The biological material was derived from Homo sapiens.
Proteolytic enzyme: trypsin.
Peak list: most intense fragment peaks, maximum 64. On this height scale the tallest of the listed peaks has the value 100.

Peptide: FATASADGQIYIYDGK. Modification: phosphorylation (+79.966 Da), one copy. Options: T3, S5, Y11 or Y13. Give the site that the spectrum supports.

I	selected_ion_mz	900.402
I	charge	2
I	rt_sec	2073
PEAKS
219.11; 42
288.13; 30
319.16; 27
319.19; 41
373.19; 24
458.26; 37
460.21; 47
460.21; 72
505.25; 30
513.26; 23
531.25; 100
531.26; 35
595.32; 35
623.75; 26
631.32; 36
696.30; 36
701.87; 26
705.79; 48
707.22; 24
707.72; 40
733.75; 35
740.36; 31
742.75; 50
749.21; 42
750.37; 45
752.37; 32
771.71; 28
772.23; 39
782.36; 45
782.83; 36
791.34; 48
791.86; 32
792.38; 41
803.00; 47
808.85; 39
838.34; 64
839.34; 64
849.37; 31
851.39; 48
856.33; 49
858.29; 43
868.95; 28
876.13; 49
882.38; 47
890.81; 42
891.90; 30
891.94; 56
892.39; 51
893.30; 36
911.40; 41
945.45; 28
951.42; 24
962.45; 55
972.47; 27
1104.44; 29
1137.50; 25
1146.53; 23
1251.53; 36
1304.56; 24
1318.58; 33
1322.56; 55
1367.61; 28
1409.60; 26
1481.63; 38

ion(s): y5 at 595.32 and b12 at 1318.58 | fits: Y11 | does not fit: Y13. Placement on Y11 fits y6 at 838.34, b10 at 962.45 and y11 at 1322.56; placement on S5 does not. The evidence from y6 at 838.34, b10 at 962.45 and y11 at 1322.56 fits Y11 and not T3. Modified at Y11: FATASADGQIY[+79.9663]IYDGK.

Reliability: near certain
Fragment ions: 531.25: b6-H2O | 460.21: b5-H2O | 838.34: y6 | 1322.56: y11 | 962.45: b10 | 791.34: y14(2+) | 851.39: parent-H3PO4(2+) | 219.11: b2 | 1481.63: b13 | 696.30: y12-H2O(2+) | 782.83: y14-NH3(2+) | 1251.53: y10 | 595.32: y5 | 1318.58: b12 | 849.37: b9 | 891.90: parent-NH3(2+) | 319.16: y3 | 1409.60: y12 | 951.42: y7 | 373.19: b4-H2O | 1304.56: y11-H2O